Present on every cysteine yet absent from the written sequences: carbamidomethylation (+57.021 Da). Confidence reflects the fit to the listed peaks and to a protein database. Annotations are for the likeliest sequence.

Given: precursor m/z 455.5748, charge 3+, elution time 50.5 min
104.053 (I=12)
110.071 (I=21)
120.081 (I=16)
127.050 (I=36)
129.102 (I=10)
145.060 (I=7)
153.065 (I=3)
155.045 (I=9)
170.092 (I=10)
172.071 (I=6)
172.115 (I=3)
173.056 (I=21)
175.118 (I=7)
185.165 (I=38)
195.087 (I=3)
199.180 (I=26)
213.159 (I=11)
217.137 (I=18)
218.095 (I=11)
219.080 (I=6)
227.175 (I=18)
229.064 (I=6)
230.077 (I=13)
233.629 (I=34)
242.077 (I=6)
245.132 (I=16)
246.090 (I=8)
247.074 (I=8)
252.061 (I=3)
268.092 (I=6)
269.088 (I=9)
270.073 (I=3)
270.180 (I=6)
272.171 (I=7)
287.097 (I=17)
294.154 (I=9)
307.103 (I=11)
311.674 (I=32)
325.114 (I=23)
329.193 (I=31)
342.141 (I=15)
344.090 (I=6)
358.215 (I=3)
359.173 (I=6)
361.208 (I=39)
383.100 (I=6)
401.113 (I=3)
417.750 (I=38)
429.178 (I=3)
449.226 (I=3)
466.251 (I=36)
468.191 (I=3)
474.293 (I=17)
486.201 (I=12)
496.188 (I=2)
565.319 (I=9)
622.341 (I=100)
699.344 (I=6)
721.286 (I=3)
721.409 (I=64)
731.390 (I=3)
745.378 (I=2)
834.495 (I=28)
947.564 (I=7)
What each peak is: y1 175.118, y2 272.171, y3 329.193, y4 466.251, y4++ 233.629, y5 565.319, y6 622.341, y6++ 311.674, y7 721.409, y7++ 361.208, y8 834.495, y8++ 417.750, y9++ 474.293, b2 173.056, b3 287.097, y4-NH3 449.226, b2-H2O 155.045, b3-H2O 269.088, b3-NH3 270.073, b4-NH3 401.113, a2 145.060, internal LV-CO 185.165, internal HG 195.087, internal LL-CO 199.180, internal LV 213.159, internal ML-CO 217.137, internal NM-CO 218.095, internal LL 227.175, internal N[+0.9840]N 230.077, internal ML 245.132, internal NM 246.090, internal LVG 270.180, internal GVH 294.154, internal MLL 358.215, internal NML 359.173, imm M 104.053, imm H 110.071
Call: GN[+0.9840]NMLLVGVHGPR
Estimated probability: 55%
Also possible: GNN[+0.9840]MLLVGVHGPR, probability 45%
From protein: Filamin-A (FLNA, P21333)
Species: Homo sapiens
Precursor neutral mass: 1363.703 Da

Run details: This one is from Homo sapiens. Conditions of this sample: strain: HCA2-hTert; material: primary fibroblasts; genotype: ATG7 knockout; treatment: heavy SILAC labeling (13C6 Arg, 13C6 Lys); time: 4 days of labeling; medium: SILAC MEM with 15% dialyzed FBS; setting: confluent quiescent culture. The data were collected using HCD fragmentation.